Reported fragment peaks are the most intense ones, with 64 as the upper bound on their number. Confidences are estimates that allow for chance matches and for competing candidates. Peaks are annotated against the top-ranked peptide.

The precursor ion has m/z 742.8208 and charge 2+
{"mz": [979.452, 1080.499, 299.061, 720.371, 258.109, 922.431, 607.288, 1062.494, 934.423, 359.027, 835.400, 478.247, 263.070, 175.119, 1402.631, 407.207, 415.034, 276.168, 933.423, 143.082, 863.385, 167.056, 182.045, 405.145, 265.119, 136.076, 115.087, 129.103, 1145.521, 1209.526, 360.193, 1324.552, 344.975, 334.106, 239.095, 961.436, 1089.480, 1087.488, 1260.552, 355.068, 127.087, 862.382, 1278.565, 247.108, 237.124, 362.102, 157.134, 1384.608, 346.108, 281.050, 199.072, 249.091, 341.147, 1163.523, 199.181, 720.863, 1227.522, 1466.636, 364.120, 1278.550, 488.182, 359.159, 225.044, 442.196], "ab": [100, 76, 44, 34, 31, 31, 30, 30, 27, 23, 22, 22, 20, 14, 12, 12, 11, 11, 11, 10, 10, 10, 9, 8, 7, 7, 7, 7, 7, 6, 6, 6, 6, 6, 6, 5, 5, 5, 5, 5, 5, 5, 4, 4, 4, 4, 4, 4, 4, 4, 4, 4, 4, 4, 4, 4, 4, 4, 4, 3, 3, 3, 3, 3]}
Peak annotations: y9 979.452; y10 1080.499; y6 720.371; b3 258.109; y8 922.431; y5 607.288; y10-H2O 1062.494; y7 835.400; y4 478.247; internal DM[Oxidation] 263.070; y1 175.119; y3 407.207; y2 276.168; b2 143.082; b4 405.145; a2 115.087; y11-H2O 1209.526; y12-H2O 1324.552; internal ADM[Oxidation] 334.106; y9-H2O 961.436; y12-CH4SO 1278.565; internal DM[Oxidation]T-H2O 346.108; internal M[Oxidation]T 249.091; b4-CH4SO 341.147; internal DM[Oxidation]T 364.120; b5-H2O 488.182; b5-CH4SO 442.196
Candidate: AADM[Oxidation]TGSDIEAMTR (prob. 99%)
Modifications: oxidation on M4; Matched intensity: 64%; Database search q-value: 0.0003; From protein: Large ribosomal subunit protein uL11 (rplK, A0A176XAY2); Location: 114-127; Observed mass: 1483.627 Da; Residues the ladder does not order: none

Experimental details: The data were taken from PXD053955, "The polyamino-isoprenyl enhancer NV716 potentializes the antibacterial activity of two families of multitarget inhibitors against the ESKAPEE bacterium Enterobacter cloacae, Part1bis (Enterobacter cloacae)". Sample organism: Enterobacter cloacae. Recorded for this sample: strain: ATCC 23355; material: cell lysate; extract: streptavidin enrichment of click-labelled proteins. The enzyme used for digestion was trypsin. Mass spectrometer: Q Exactive Plus. Peaks come from MaxQuant's processed lists, in which most multiply charged fragments are given as 1+.